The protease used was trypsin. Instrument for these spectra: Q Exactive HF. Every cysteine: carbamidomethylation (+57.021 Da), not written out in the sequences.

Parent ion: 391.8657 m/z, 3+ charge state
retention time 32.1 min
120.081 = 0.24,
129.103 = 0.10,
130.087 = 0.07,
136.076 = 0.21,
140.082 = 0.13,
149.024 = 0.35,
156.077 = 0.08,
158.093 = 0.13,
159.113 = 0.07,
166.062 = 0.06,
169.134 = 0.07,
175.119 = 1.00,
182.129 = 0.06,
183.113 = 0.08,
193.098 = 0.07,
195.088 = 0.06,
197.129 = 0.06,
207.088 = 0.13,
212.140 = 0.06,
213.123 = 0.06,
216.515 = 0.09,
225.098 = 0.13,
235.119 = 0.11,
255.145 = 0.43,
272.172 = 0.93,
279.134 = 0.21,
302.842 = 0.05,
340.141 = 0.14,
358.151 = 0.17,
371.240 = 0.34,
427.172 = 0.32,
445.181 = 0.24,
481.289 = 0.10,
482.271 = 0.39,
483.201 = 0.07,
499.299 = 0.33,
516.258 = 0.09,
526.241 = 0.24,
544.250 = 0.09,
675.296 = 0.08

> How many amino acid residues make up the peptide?
The peptide has 10 residues.

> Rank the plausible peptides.
GYHSVMQVPR (prob. 0.99)

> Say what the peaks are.
136.076 immonium Y, 158.093 y1-NH3, 169.134 int VP-CO, 175.119 y1, 193.098 a2, 197.129 int VP, 207.088 int HS-H2O, 225.098 int HS, 255.145 y2-NH3, 272.172 y2, 340.141 b3-H2O, 358.151 b3, 371.240 y3, 427.172 b4-H2O, 445.181 b4, 481.289 y4-H2O, 482.271 y4-NH3, 499.299 y4, 516.258 a5, 526.241 b5-H2O, 544.250 b5, 675.296 b6